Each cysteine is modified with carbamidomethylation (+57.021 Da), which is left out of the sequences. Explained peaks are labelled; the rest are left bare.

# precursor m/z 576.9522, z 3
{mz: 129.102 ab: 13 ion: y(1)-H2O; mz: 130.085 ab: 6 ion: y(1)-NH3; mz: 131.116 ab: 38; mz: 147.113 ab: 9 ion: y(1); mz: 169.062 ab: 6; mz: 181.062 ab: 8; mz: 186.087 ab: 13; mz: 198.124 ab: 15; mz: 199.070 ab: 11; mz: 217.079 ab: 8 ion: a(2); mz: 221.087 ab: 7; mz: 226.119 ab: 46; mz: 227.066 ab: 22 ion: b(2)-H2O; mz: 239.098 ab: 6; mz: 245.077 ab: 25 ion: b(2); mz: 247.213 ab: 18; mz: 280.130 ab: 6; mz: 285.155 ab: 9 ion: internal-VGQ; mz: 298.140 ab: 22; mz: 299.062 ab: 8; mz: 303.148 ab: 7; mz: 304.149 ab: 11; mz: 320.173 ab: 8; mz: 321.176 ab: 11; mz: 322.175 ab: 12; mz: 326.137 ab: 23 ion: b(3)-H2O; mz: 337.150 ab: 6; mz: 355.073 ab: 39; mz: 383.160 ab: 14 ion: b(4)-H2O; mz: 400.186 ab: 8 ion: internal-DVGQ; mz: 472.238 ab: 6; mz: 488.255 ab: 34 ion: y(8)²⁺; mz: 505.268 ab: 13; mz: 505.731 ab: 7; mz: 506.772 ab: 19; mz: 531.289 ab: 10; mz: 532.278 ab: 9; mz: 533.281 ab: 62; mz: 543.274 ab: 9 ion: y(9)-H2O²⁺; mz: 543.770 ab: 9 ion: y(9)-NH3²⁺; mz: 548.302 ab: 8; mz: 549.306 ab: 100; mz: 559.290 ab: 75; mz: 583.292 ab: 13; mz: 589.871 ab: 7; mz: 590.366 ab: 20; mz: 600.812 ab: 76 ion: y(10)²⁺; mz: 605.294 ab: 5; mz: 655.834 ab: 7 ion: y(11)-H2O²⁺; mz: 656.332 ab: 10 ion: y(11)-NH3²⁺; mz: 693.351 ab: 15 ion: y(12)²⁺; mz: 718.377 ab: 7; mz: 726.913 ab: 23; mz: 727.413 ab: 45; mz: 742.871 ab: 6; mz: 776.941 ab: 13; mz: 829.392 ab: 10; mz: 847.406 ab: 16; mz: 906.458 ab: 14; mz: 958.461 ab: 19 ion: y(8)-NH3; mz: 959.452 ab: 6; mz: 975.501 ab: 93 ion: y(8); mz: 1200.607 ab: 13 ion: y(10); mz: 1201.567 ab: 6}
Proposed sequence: EDVGQPQPGRENFQK - 0.90
Theoretical neutral mass: 1727.8227 Da
Error: +7.0 ppm
Explained intensity: 34%
Bond coverage: 5 of 14
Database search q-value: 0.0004
Measured neutral mass: 1727.835 Da
Residues the ladder does not order: E1-D2, G4-Q5, P6-Q7, P8-Q14

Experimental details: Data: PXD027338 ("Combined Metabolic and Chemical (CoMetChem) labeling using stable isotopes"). The biological material was derived from Mus musculus. Sample details: strain: RAW 264.7; material: histones from macrophage cell nuclei; extract: acid extraction, chemical acetylation with 13C4,D6-acetic anhydride, tryptic digest; method: nano-LC-MS/MS, Orbitrap, DDA with inclusion list. Digestion was done with trypsin. Fragmentation by HCD.